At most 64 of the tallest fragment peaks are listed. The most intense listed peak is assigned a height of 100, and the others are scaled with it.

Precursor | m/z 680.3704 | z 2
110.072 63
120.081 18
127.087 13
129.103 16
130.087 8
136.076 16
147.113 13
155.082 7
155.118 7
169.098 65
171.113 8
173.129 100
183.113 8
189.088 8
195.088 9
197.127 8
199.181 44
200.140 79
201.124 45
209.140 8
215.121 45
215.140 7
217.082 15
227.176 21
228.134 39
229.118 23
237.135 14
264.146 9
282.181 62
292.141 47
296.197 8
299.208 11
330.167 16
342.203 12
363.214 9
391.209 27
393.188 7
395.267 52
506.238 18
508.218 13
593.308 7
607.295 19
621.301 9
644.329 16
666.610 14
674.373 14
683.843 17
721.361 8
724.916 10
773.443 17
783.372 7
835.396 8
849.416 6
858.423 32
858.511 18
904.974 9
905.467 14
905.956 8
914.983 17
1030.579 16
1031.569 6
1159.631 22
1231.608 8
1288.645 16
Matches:
1. SIEGSLVADVEIK (90%)
Modified residues: none
Mass error: -2.3 ppm
Matched intensity: 21%
Protein: NAD kinase 1 (ppnKA, O31612)
Position in protein: 128-140
Neutral mass: 1358.726 Da
Residues the ladder does not order: S1-I2, G4-L6, A8-I12
Interpreted peaks:
  129.103 y1-H2O
  130.087 y1-NH3
  147.113 y1
  173.129 a2
  183.113 b2-H2O
  201.124 b2
  330.167 b3
  674.373 y6
  773.443 y7
  1030.579 y10
  1159.631 y11

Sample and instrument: Organism: Bacillus subtilis subsp. subtilis str. 168. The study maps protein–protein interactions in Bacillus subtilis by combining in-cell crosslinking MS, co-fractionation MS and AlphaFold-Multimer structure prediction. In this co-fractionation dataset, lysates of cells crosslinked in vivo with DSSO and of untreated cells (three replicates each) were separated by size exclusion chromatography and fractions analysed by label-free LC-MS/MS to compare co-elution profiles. Experimental condition: strain: 168. Proteins were proteolysed with trypsin. Measurements were performed with Q Exactive as the instrument.